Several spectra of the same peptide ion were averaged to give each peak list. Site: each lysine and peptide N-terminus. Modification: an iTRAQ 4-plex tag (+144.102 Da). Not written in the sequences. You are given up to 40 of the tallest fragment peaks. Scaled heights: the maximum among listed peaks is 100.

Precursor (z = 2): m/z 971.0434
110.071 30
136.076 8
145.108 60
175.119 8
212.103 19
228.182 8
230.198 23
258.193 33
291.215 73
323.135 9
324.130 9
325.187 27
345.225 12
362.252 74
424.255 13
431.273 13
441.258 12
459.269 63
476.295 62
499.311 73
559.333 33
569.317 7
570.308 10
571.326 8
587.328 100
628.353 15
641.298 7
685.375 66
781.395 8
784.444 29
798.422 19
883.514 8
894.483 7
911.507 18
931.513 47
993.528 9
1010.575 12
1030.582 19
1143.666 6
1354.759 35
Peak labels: y1+ +K 291.22 | y2+ +A 362.25 | y3+ +H 499.31 | y4+ +E 628.35 | y5+ +G 685.38 | y6+ +V 784.44 | y7+ +F 931.51 | y8+ +V 1030.58 | y9+ +L 1143.67 | y11+ +PN 1354.76 | b1+ +L 258.19 | b2+ +S 345.23 | b3+ +N 459.27 | b4+ +Q 587.33 | b6+ +PN 798.42 | b7+ +L 911.51 | b8+ +V 1010.58 | b3-H2O+ 441.26 | b4-H2O+ 569.32 | b6-NH3+ 781.40 | b7-NH3+ 894.48 | a1+ 230.20 | a3+ 431.27 | a4+ 559.33 | a7+ 883.51 | int(PN) 212.10 | int(GEH) 324.13 | int(PNL) 325.19 | int(PNLV) 424.26 | int(PNLVF) 571.33 | imm H 110.07 | whole tag 145.11
Sequence: LSNQPNLVFVGEHAK
Chance of being right: 0.99
Modified residues: only the fixed ones
Formula: C82[13C]6H141N23[15N]2O24
Calculated mass: 1940.0723 Da

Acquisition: Taxonomy: Plasmodium falciparum. Acquired with HCD fragmentation.